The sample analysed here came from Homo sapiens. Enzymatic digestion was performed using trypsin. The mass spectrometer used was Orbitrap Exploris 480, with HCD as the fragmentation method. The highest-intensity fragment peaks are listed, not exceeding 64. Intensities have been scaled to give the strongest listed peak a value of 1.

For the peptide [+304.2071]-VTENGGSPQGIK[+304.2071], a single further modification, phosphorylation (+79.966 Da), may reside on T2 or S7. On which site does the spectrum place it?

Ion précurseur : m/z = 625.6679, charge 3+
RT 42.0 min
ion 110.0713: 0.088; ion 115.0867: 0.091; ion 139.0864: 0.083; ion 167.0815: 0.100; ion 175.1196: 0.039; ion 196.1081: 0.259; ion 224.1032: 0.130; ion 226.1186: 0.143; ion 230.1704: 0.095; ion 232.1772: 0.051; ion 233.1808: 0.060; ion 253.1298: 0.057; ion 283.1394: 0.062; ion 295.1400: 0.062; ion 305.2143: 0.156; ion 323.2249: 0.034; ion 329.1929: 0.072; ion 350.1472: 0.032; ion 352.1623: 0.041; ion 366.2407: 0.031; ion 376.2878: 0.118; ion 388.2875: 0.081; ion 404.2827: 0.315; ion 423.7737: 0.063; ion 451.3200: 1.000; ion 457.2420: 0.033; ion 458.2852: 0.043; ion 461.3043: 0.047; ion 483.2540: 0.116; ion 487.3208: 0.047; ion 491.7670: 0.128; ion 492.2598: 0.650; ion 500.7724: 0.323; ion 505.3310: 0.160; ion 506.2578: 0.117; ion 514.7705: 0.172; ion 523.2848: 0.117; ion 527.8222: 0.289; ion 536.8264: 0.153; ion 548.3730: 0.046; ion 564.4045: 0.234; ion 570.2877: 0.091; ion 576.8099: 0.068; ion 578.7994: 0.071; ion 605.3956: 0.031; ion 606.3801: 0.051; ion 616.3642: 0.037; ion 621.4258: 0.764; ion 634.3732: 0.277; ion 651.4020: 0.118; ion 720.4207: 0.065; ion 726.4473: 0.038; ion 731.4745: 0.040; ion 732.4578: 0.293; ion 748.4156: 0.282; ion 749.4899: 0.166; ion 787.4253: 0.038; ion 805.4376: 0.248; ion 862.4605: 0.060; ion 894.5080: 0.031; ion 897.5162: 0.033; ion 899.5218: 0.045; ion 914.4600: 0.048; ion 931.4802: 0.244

S7 fits b3+ at 634.3732, b4+ at 748.4156 and b5+ at 805.4376; the alternative, T2, fails to. Position of the modification: S7. Written out: [+304.2071]-VTENGGS[+79.9663]PQGIK[+304.2071].

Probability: 99%
Labelled peaks: 451.3200 -> y1+, 621.4258 -> y3+, 404.2827 -> b1+, 732.4578 -> y4-NH3+, 748.4156 -> b4+, 634.3732 -> b3+, 805.4376 -> b5+, 931.4802 -> b7-H3PO4+, 564.4045 -> y2+, 749.4899 -> y4+, 505.3310 -> b2+, 305.2143 -> cleaved tag, 226.1186 -> internal PQ, 376.2878 -> a1+, 720.4207 -> a4+, 423.7737 -> y5++, 283.1394 -> internal PQG, 862.4605 -> b6+, 606.3801 -> a3+, 487.3208 -> b2-H2O+, 458.2852 -> y6-H3PO4++, 731.4745 -> y4-H2O+, 787.4253 -> b5-H2O+, 616.3642 -> b3-H2O+